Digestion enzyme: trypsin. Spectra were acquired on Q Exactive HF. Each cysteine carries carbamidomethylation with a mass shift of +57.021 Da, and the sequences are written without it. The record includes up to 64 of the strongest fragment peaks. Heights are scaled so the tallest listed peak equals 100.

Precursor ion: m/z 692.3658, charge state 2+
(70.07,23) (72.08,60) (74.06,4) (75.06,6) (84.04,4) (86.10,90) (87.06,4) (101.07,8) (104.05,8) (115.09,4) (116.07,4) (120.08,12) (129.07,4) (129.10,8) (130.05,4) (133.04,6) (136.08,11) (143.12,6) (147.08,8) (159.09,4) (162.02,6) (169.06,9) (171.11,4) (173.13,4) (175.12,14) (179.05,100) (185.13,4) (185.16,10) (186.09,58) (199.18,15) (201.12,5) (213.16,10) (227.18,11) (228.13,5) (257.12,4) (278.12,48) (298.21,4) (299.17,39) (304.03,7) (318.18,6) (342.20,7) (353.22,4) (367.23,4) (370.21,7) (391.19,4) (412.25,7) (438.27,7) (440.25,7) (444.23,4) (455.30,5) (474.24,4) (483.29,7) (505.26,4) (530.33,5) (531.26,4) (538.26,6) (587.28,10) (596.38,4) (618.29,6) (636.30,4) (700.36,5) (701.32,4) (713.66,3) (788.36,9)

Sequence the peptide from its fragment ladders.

A precursor at m/z 692.3658 with charge 2+ means a neutral mass of 1382.717 Da.

Series: y; read from: C-terminus; start: water plus a proton (19.018):
y1 175.12: +156.10 = R
y3 391.19: +216.07 = possibly D + T, or E + S (order not shown)
y4 538.26: +147.07 = F
y5 701.32: +163.06 = Y
y6 788.36: +87.04 = S
Final y -> MH+: 595.36 = a gap of unknown composition

b ladder, starting at 1.007 for a proton, read from the N-terminus:
b2 186.09: +185.08 = possibly A + N, or G + Q (order not shown)
b3 299.17: +113.08 = L/I
b4 412.25: +113.08 = L/I
b5 483.29: +71.04 = A
b6 596.38: +113.09 = L/I

These singly charged ions give only part of the sequence: {185.08}LLALSYF{216.07}R. Each L may be isoleucine.

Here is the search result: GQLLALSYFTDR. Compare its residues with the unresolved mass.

The gap of 185.08 is GQ, calculated 185.080.
The gap of 216.07 is TD, calculated 216.075.
The whole peptide comes to 1382.719 Da, against 1382.717 measured.

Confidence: 0.99
Marked peaks:
  175.12 y(1)
  391.19 y(3)
  538.26 y(4)
  701.32 y(5)
  788.36 y(6)
  186.09 b(2)
  299.17 b(3)
  412.25 b(4)
  483.29 b(5)
  596.38 b(6)
  169.06 b(2)-NH3
  455.30 a(5)
  298.21 LLA internal
  74.06 imm(T)
  84.04 imm(Q-NH3)
  86.10 imm(L/I)
  101.07 imm(Q)
  120.08 imm(F)
  136.08 imm(Y)